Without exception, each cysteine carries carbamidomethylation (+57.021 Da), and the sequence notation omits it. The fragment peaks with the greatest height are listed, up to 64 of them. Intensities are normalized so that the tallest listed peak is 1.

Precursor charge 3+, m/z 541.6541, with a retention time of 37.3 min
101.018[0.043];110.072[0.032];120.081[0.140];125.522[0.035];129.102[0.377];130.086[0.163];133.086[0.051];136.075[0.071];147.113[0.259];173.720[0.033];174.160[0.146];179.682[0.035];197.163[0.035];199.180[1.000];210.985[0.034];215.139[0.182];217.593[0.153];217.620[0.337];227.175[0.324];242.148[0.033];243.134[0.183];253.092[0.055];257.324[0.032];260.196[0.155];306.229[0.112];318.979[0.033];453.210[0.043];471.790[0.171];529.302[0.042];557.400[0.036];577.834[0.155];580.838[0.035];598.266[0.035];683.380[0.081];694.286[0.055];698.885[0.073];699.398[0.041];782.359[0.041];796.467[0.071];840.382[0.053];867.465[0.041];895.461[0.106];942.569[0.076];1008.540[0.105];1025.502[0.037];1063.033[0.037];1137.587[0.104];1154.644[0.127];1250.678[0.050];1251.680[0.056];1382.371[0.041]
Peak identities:
- y1, 147.113
- y2, 260.196
- y5, 557.400
- y8, 942.569
- y8²⁺, 471.790
- y9²⁺, 529.302
- y10, 1154.644
- y10²⁺, 577.834
- y12²⁺, 698.885
- b2, 227.175
- b11, 1250.678
- y1-H2O, 129.102
- y1-NH3, 130.086
- a2, 199.180
- int(LE-CO), 215.139
- int(LE), 243.134
- b11 isotope, 1251.680
Peptide: LILEPN[+0.9840]NRDIALLK
Match probability: 98%
Other contenders: none
Precursor mass error: +0.1 ppm
Bonds covered: 8 of 13
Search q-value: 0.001
Protein's organism: Mus musculus
Neutral mass: 1621.940 Da
Stretches of unproven order: L3-E4, N7-D9, I10-A11

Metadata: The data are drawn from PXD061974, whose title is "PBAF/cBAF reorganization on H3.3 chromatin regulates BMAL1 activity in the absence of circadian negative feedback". Sample organism: Mus musculus. Conditions of this sample: material: liver nuclei (MNase-digested chromatin extract); genotype: FLAG-HA-H3.3A heterozygous; treatment: native anti-HA pull-down (bait FLAG-HA-H3.3A nucleosomes); time: CT20; setting: constant darkness after 12 h light-dark entrainment. The digest was prepared with trypsin. Instrument for these spectra: Q Exactive HF.